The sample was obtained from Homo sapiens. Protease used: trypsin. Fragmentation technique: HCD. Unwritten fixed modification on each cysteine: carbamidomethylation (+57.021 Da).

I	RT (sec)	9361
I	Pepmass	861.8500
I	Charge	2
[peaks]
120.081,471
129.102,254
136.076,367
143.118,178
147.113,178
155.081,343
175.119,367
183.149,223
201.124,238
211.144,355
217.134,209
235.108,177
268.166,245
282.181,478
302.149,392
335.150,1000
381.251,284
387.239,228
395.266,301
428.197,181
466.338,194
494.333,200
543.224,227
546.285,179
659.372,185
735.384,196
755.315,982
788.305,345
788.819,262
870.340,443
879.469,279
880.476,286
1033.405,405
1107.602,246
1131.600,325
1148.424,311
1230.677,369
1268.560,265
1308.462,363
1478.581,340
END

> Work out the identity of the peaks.
y1 (175.119), y2 (335.150), y6 (755.315), y7 (870.340), y8 (1033.405), y9 (1148.424), y10 (1308.462), b3 (302.149), a2 (217.134), internal PG (155.081), internal PGL (268.166), internal PGLC (428.197), internal PGLCD (543.224), imm. F (120.081), imm. Y (136.076)

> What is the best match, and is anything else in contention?
* FPGLCDYN(deam)FASDCR [firm, 99%]

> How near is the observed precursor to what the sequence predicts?
The computed m/z is 861.8480; the error is therefore +2.4 ppm.

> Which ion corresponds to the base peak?
The identity of the m/z 335.150 peak is y2: the last 2 residues (CR), charge 1+.

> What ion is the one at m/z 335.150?
Ion: y2. m/z: 335.150. Corresponds to the last 2 residues (CR), charge 1+.

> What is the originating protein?
Mucin-2 (MUC2, Q02817), residues 55 to 68.